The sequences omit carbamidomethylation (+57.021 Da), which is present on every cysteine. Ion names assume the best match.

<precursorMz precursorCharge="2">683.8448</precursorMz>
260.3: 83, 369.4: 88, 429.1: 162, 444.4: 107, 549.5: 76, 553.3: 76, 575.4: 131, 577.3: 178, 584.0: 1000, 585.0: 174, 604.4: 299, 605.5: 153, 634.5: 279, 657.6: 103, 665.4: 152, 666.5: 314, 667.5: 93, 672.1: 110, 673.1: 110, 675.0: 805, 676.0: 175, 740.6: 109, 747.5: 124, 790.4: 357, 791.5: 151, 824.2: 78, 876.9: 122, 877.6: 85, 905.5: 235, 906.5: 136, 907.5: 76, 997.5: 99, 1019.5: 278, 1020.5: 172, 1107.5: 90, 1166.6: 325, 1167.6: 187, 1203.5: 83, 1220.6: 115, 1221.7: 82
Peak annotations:
y2 +IK: 260.3
y4 +AL: 444.4
y5 +C: 604.4
y6 +W: 790.4
y7 +D: 905.5
y8 +N: 1019.5
y9 +F: 1166.6
y9²⁺: 584.0
y10²⁺ +T: 634.5
b5: 577.3
b9: 1107.5
b10 +I: 1220.6
b10-NH3: 1203.5
a5: 549.5
parent-H2O²⁺: 675.0
y5 isotope: 605.5
y6 isotope: 791.5
y7 isotope: 906.5
y8 isotope: 1020.5
y9 isotope: 1167.6
b10 isotope: 1221.7
Likeliest peptide: VTFNDWCALIK
Assignment confidence: 99%
Modified residues: only the fixed ones; Explained intensity: 69%; Bonds covered: 9 of 10; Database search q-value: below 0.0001; Organism: Magallana gigas; Precursor neutral mass: 1365.675 Da; Order not fixed by the main ion series: A8-L9

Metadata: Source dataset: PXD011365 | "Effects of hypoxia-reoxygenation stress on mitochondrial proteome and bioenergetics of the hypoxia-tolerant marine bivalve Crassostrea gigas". Sample origin: Magallana gigas. Conditions of this sample: material: gill mitochondria; extract: phosphoprotein-enriched mitochondrial proteins. For digestion, trypsin was used. Fragment m/z values are accurate only to about 0.5.